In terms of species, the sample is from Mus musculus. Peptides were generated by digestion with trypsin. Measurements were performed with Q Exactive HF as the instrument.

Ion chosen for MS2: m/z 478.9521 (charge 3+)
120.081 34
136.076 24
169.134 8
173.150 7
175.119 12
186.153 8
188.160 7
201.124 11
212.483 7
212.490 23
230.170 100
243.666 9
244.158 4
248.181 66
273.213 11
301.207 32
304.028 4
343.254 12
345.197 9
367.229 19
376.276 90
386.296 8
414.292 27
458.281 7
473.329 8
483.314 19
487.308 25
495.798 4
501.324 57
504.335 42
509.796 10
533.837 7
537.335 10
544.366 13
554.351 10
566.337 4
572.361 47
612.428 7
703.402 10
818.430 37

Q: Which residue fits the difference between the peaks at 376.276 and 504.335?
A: The gap amounts to 128.059; the matching residue is glutamine (Q) at residue mass 128.059.

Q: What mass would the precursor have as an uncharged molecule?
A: 1433.834 Da; that is (m/z − 1.00728) times 3.

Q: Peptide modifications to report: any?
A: Modified: yes (a TMT 6/10/11-plex tag on the N-terminus and a TMT 6/10/11-plex tag on K9).

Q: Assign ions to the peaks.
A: 376.276 (y1+), 504.335 (y2+), 301.207 (b1+), 414.292 (b2+), 501.324 (b3+), 572.361 (b4+), 703.402 (b5+), 818.430 (b6+), 487.308 (y2-NH3+), 244.158 (y2-NH3++), 483.314 (b3-H2O+), 554.351 (b4-H2O+), 273.213 (a1+), 386.296 (a2+), 473.329 (a3+), 544.366 (a4+), 201.124 (int. LS), 230.170 (intact tag)

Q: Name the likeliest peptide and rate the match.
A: (tmt)-ALSAMDLQK(tmt)
How sure: very high, 99%
Other possibilities: none in contention

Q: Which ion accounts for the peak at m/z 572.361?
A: At m/z 572.361 the ion is b4+, which denotes the first 4 residues (ALSA), charge 1+.

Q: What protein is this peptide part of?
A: Charged multivesicular body protein 1a (Chmp1a, Q921W0), residues 99 to 107.